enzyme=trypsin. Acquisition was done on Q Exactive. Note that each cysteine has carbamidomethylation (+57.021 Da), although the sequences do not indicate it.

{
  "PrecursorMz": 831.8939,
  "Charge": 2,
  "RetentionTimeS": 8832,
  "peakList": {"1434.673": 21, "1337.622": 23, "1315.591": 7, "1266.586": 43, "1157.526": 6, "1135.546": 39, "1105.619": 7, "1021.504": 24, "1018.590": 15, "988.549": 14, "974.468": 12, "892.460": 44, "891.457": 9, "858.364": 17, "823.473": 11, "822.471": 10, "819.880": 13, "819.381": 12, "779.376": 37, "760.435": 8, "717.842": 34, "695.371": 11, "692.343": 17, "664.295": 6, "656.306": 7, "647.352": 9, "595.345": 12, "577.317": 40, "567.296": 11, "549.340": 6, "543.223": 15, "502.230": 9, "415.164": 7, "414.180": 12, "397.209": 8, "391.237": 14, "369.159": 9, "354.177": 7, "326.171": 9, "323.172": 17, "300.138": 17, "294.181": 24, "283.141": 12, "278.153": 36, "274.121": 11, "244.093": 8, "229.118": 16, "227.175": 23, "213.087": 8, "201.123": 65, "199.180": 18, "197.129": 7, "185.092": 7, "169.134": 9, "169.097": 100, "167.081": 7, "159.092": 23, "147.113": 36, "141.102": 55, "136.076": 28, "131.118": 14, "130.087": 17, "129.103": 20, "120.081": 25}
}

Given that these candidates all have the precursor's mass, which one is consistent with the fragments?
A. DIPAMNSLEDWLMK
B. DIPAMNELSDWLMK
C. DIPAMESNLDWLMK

B: DIPAMNELSDWLMK. Matching the b and y ions to the spectrum gives 14 for A, 16 for B and 14 for C.

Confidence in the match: 0.99
Peaks accounted for: 129.103: y1-H2O; 130.087: y1-NH3; 141.102: internal-PA-CO; 147.113: y1; 159.092: W immonium; 169.097: internal-PA; 201.123: a2; 229.118: b2; 244.093: internal-NE; 278.153: y2; 300.138: internal-PAM; 326.171: b3; 391.237: y3; 397.209: b4; 414.180: internal-PAMN; 502.230: internal-LSDW; 543.223: internal-PAMNE; 577.317: y4; 656.306: internal-PAMNEL; 692.343: y5; 717.842: y12^2; 779.376: y6; 892.460: y7; 1021.504: y8; 1135.546: y9; 1266.586: y10; 1337.622: y11; 1434.673: y12